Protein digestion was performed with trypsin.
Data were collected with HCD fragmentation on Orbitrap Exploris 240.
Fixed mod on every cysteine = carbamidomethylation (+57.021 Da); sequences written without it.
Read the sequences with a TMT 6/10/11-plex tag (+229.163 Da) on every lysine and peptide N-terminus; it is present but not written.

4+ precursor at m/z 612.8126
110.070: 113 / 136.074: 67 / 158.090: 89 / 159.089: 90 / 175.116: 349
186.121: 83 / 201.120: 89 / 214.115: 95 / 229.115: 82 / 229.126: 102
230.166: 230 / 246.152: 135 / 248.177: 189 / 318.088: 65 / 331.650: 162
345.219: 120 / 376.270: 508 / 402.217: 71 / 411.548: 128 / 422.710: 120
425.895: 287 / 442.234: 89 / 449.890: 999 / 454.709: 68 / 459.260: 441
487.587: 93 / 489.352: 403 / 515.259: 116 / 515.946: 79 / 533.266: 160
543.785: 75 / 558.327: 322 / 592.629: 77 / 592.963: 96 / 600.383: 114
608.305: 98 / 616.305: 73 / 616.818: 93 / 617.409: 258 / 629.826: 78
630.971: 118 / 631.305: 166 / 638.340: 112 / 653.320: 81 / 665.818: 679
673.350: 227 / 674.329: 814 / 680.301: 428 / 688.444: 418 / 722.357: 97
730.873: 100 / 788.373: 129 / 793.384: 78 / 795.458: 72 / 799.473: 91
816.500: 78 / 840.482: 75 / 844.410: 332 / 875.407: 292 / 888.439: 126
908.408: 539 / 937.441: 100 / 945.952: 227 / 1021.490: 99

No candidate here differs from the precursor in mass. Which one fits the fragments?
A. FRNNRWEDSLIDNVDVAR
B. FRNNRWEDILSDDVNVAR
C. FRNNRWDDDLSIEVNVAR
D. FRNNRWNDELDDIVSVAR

B fits best. b and y ions matched: 12 for A, 18 for B, 8 for C and 6 for D.

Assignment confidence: confident
Annotated peaks: 158.09 y1-NH3 | 159.09 W immonium | 175.12 y1 | 186.12 int. VN-CO | 201.12 int. LS | 214.12 int. VN | 229.12 int. DI | 229.13 y2-NH3 | 230.17 whole tag | 246.15 y2 | 318.09 int. SDD | 345.22 y3 | 411.55 b7(3+) | 442.23 y4-NH3 | 449.89 b8(3+) | 459.26 y4 | 487.59 b9(3+) | 543.79 b6-NH3(2+) | 558.33 y5 | 592.63 b12(3+) | 592.96 b12(3+)+i | 608.31 b7-NH3(2+) | 616.82 b7(2+) | 630.97 b13(3+) | 631.31 b13(3+)+i | 665.82 b8-NH3(2+) | 673.35 y6 | 674.33 b8(2+) | 722.36 b9-NH3(2+) | 730.87 b9(2+) | 788.37 y7 | 844.41 y14(2+) | 875.41 y8 | 888.44 b12(2+) | 937.44 b13-NH3(2+) | 945.95 b13(2+)